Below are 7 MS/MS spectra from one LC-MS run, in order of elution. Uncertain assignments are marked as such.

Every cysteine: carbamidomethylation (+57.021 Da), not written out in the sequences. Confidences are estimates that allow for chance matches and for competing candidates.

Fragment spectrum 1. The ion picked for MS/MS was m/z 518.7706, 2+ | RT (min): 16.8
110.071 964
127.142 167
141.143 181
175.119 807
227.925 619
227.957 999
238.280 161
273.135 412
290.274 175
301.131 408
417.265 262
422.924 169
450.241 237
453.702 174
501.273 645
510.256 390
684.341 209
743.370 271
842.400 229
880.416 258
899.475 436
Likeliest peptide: not identified

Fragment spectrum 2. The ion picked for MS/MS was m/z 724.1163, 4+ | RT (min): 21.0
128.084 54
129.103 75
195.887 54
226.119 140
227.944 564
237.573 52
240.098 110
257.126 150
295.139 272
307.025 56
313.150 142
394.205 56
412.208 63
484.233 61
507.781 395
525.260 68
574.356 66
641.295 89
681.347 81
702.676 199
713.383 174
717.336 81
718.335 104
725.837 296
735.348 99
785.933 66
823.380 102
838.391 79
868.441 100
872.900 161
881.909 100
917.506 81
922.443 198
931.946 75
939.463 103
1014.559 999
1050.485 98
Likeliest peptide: QQGPARDSVQQEGSPQSVPSQQAEKVK
Chance of being right: 60%
Fragment ions: 129.103 (y1-18), 226.119 (int. PQ), 240.098 (b2-17), 257.126 (b2), 295.139 (int. SPQ-18), 313.150 (int. SPQ), 507.781 (y9^2), 525.260 (b10-18^2), 574.356 (y5), 713.383 (y13^2), 725.837 (b14-18^2), 735.348 (b7-18), 823.380 (b8-17), 838.391 (b16-18^2), 881.909 (b17-18^2), 917.506 (y8), 922.443 (b9-17), 931.946 (b18-17^2), 939.463 (b9), 1014.559 (y9), 1050.485 (b10-17)

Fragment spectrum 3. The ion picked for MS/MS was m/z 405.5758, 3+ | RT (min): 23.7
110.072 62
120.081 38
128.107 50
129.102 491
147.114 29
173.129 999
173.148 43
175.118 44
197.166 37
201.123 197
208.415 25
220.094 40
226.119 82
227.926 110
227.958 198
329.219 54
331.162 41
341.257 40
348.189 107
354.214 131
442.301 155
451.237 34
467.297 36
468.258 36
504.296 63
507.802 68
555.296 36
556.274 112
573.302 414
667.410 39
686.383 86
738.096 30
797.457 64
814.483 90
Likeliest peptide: TVTVKIPQKNS
Chance of being right: 95%
Explained intensity: 67%
Fragment ions: 173.129 (a2), 201.123 (b2), 220.094 (y2), 226.119 (int. PQ), 329.219 (int. TVK), 331.162 (y3-17), 341.257 (int. VKI), 348.189 (y3), 354.214 (int. PQK), 442.301 (int. TVKI), 467.297 (int. KIPQ), 468.258 (int. PQKN), 507.802 (y9^2), 556.274 (y5-17), 573.302 (y5), 686.383 (y6), 797.457 (y7-17), 814.483 (y7)

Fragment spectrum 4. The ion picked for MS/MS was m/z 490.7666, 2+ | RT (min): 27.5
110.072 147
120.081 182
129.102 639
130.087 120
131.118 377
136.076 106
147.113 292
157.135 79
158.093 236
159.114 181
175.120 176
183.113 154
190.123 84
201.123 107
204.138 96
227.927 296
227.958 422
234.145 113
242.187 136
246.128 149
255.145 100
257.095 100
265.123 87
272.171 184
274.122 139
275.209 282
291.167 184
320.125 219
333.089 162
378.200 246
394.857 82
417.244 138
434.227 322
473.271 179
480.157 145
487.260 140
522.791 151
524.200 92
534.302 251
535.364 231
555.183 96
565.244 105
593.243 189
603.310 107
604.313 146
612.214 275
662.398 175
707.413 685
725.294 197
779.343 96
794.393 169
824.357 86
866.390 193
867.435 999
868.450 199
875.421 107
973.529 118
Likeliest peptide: LCGDFLKK
Chance of being right: 90%
Explained intensity: 42%
Fragment ions: 120.081 (imm. F), 129.102 (y1-18), 130.087 (y1-17), 147.113 (y1), 246.128 (a2), 274.122 (b2), 275.209 (y2), 320.125 (int. GDF), 333.089 (int. CGD), 434.227 (y7^2), 480.157 (int. CGDF), 535.364 (y4), 565.244 (a5), 593.243 (b5), 707.413 (y6), 867.435 (y7)

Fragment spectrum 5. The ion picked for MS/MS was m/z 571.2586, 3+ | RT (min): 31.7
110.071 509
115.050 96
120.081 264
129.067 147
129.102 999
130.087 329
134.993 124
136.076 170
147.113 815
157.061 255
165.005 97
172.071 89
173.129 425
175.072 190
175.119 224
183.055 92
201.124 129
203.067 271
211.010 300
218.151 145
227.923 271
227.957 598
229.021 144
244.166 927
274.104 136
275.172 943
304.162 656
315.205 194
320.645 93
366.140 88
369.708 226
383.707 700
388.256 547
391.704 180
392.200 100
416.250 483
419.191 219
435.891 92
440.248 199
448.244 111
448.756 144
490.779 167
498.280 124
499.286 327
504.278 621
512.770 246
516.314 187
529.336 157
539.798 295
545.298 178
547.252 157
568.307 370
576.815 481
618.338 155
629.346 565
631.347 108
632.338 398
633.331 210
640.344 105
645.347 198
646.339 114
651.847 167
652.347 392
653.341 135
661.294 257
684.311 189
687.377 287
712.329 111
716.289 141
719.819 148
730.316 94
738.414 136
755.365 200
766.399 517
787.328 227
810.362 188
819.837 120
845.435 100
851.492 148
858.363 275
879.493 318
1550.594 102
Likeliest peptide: no confident match

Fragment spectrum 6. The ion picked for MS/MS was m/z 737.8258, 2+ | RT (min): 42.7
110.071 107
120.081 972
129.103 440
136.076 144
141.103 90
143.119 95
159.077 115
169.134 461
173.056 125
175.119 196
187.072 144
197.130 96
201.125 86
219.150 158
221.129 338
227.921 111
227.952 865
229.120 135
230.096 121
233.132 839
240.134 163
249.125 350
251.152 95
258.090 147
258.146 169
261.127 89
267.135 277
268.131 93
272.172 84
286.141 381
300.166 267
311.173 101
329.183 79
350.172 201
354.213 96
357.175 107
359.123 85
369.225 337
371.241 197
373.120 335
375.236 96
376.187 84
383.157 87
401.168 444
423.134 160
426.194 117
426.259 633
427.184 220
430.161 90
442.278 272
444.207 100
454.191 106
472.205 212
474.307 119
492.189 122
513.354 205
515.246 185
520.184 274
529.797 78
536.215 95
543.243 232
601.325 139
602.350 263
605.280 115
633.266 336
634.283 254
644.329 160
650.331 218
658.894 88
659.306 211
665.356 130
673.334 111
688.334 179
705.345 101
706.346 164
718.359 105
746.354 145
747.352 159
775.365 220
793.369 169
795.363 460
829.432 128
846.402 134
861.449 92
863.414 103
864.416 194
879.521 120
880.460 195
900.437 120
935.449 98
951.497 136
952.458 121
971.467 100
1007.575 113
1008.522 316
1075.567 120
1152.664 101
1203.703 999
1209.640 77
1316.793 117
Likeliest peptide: unidentified
Some peaks fit a peptide that may have been co-isolated: VFKVYNEAGVTFT, 2+, precursor 737.88. Ions: 267.135 (y2), 375.236 (b3), 474.307 (b4), 880.460 (b7), 951.497 (b8), 1008.522 (b9)

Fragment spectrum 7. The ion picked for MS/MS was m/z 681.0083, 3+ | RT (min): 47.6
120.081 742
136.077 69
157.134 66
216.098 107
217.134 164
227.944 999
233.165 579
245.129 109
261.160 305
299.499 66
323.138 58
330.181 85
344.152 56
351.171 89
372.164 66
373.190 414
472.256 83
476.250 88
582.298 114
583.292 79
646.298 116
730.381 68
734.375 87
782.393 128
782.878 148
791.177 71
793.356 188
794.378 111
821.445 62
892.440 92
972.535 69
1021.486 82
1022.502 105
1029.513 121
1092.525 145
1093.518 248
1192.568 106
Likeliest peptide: no reliable match

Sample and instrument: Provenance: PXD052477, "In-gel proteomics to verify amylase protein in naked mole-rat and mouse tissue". Organisms in this study: Mus musculus and Heterocephalus glaber. The sample was digested using trypsin. Acquisition details: instrument Orbitrap Exploris 480, fragmentation HCD.